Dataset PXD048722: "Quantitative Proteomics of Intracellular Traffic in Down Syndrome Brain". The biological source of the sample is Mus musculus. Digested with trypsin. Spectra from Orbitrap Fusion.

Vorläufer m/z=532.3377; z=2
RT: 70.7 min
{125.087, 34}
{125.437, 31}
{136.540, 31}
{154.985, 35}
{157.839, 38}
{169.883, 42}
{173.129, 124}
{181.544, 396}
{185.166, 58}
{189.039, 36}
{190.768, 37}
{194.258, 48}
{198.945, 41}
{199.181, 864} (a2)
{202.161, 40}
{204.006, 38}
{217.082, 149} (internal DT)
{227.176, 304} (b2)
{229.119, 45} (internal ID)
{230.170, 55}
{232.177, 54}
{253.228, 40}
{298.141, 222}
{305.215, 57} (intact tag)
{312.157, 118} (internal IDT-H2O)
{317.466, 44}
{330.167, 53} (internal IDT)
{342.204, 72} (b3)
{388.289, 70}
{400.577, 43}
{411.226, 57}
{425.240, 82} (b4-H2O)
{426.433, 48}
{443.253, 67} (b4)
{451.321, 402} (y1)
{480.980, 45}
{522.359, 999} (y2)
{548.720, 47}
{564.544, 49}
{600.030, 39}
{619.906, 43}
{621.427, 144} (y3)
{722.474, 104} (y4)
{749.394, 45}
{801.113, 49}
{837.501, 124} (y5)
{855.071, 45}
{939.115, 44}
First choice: LIDTVAK(tmtpro)
Probability: 0.98
Molecular formula: C42[13C]7H87N9[15N]2O14; Calculated monoisotopic mass: 1062.6610 Da; Mass error: -0.1 ppm; Explained intensity: 63%; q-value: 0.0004; Source protein: Exocyst complex component 6B (Exoc6b, A6H5Z3); Protein positions: 793-799; Observed mass: 1062.661 Da; Residues whose order the peaks leave open: none